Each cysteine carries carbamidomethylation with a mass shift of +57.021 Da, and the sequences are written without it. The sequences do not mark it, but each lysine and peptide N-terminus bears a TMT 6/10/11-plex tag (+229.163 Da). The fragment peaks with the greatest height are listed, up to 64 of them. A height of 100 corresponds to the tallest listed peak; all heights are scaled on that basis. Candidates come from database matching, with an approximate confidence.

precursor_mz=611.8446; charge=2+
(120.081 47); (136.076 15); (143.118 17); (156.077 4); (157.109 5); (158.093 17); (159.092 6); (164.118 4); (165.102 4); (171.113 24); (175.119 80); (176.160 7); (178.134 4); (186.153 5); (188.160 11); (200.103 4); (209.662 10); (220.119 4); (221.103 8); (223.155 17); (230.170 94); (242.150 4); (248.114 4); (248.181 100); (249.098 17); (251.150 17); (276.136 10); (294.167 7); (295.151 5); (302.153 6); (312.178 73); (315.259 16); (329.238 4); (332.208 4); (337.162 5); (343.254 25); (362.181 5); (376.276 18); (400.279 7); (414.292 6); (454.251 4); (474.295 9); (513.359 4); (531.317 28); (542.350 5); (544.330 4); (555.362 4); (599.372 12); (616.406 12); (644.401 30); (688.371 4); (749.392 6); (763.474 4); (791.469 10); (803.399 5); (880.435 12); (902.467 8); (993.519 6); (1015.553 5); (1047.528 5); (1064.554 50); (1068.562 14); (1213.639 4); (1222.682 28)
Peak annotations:
m/z 120.08: imm(F)
m/z 157.11: y1-H2O
m/z 158.09: y1-NH3
m/z 175.12: y1
m/z 230.17: cleaved tag
m/z 302.15: MGL internal
m/z 315.26: a1
m/z 343.25: b1
m/z 474.30: b2
m/z 531.32: b3
m/z 616.41: a4
m/z 644.40: b4
m/z 749.39: y6
m/z 763.47: a5
m/z 791.47: b5
m/z 880.44: y7
m/z 1222.68: precursor
Rank 1: LMGLFQER
Est. probability: 99%
Alternatives: none
Molecular formula: C52[13C]4H92N13[15N]O14S
Calculated mass: 1221.6743 Da
Precursor mass error: +0.3 ppm
Matched intensity: 43%
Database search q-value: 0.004
Residues the ladder does not order: Q6-E7

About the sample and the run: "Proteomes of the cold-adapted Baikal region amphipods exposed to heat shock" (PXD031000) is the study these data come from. Sample details: organism: Eulimnogammarus cyaneus; material: whole body; mixed conditions: heat shock (24.6 °C, 24 h), control 6 °C before and after exposition, pooled reference. Digestion was done with trypsin. The peptides were measured on Q Exactive. The software merged each recognised isotope cluster into one peak at charge 1.